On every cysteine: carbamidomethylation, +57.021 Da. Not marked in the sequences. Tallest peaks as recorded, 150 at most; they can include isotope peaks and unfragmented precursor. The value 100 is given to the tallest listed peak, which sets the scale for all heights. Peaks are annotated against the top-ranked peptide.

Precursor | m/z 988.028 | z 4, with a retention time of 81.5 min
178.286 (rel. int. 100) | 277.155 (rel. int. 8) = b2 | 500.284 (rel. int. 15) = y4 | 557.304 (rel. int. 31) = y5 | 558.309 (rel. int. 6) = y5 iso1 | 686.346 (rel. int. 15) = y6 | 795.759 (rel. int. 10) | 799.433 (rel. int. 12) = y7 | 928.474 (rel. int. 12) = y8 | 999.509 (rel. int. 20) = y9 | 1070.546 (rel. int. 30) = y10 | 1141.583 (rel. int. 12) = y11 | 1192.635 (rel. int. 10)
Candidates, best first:
  YILAVQEEVKPALGCTEPISLALAAAVAAAELEGPVER, 60%
Precursor neutral mass: 3948.083 Da

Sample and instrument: Sample origin: Escherichia coli. Sample conditions: run type: fraction series; strain: K12; material: affinity pull-down eluate from cell lysate; genotype: SPA-tagged nusG; treatment: anti-FLAG pull-down, bait NusG; extract: sulfo-SDA crosslinked tryptic peptides, peptide size exclusion fraction; fraction: SEC fraction 05. For digestion, trypsin was used. MS/MS acquired on Orbitrap Fusion Lumos.